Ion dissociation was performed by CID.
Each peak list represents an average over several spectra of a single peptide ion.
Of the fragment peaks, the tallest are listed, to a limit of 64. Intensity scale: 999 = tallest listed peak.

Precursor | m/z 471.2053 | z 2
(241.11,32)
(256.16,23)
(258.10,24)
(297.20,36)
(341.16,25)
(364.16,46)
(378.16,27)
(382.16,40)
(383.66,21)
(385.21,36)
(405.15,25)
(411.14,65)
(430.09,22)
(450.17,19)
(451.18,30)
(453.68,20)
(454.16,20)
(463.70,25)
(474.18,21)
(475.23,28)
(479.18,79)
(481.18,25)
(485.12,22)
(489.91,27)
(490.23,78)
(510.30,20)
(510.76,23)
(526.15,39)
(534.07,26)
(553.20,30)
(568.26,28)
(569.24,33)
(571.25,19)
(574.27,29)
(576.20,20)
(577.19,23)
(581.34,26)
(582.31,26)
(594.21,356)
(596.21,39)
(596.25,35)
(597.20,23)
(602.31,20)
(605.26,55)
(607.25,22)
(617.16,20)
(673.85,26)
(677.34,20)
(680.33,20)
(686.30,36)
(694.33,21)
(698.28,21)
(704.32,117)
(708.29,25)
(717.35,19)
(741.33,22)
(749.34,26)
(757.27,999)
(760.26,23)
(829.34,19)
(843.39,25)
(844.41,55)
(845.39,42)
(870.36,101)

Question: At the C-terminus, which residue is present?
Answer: Lysine (K)

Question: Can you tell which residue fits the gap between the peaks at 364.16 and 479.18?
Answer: Difference 115.02, in line with aspartate (D) (residue mass 115.03).

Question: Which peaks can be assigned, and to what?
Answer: 364.16: y3 +C(cam)GK | 479.18: y4 +D | 594.21: y5 +D | 757.27: y6 +Y | 870.36: y7 +L | 576.20: y5-H2O | 577.19: y5-NH3

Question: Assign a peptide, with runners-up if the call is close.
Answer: ALYDDC(cam)GK [99%]

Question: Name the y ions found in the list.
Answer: y3, y4, y5, y6 and y7.